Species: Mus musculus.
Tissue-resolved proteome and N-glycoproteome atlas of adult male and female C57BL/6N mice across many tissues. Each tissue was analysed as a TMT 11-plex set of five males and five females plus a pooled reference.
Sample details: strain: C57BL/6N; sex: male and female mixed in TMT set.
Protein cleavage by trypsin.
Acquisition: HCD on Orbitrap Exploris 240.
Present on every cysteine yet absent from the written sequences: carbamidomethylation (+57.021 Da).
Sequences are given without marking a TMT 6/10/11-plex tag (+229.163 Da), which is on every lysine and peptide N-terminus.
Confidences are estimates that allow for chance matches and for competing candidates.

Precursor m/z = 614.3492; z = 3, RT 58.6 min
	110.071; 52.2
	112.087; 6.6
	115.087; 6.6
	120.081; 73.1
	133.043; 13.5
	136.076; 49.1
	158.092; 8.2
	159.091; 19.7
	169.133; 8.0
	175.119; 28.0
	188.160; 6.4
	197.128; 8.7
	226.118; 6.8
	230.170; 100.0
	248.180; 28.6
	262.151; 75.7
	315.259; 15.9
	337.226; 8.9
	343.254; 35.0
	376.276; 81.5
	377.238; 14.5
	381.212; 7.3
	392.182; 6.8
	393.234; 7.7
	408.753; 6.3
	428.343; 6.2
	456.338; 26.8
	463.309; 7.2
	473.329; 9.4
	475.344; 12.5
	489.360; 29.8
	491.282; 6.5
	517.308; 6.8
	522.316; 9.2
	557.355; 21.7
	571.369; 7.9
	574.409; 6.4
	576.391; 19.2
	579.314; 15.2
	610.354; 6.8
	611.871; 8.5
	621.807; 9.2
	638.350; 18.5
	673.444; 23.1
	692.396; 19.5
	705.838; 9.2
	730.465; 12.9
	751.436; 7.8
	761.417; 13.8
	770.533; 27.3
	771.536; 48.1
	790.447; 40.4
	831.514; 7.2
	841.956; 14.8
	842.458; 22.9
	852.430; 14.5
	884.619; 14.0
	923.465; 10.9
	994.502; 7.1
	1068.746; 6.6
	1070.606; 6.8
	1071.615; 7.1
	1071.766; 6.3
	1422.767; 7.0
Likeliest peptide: FFNLNKLEDSR
Match probability: 0.99
PTMs: only the fixed ones
Chemical formula: C78[13C]8H135N19[15N]2O23
Theoretical neutral mass: 1840.0249 Da
Precursor error: +0.5 ppm
Intensity explained: 32%
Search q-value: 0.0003
Source protein: Cytoplasmic aconitate hydratase (Aco1, P28271)
Protein positions: 21-31
Measured neutral mass: 1840.026 Da
Order not shown by the fragments: F2-N3, N5-K6, L7-D9
Assignments: 175.12 y1, 262.15 y2, 377.24 b1, 638.35 b3, 751.44 b4, 611.87 b6²⁺, 790.45 b9²⁺, 158.09 y1-NH3, 610.35 a3, 112.09 Imm-R-NH3, 120.08 Imm-F, 230.17 cleaved tag